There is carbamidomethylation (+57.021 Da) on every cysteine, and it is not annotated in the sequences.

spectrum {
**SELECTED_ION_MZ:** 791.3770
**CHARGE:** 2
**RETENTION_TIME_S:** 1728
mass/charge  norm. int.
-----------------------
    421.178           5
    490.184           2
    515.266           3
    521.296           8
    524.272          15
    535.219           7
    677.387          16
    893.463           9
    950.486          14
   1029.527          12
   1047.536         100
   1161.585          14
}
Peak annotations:
521.296: y5+
677.387: y7+ +GV
893.463: y9+ +TN(+0.98)
950.486: y10+ +G
1047.536: y11+ +P
524.272: y11++
1161.585: y12+ +N
421.178: b4+
535.219: b5+ +N
1029.527: y11-H2O+
515.266: y11-H2O++
Sequence: FSGENPGTN(+0.98)GVSLSSK [90%]
PTMs: deamidation on N9; Formula: C66H104N18O27; Explained intensity: 99%; Neutral mass: 1580.739 Da; Residues the ladder does not order: F1-E4, T8-N9, G10-V11, S12-K16

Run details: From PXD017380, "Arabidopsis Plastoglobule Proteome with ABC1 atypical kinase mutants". organism=Arabidopsis thaliana. Sample conditions: strain: Col-0; time: 2.5 weeks growth; medium: soil, 16 hour photoperiod. Protease for the digest: trypsin. The spectra were recorded on Q Exactive.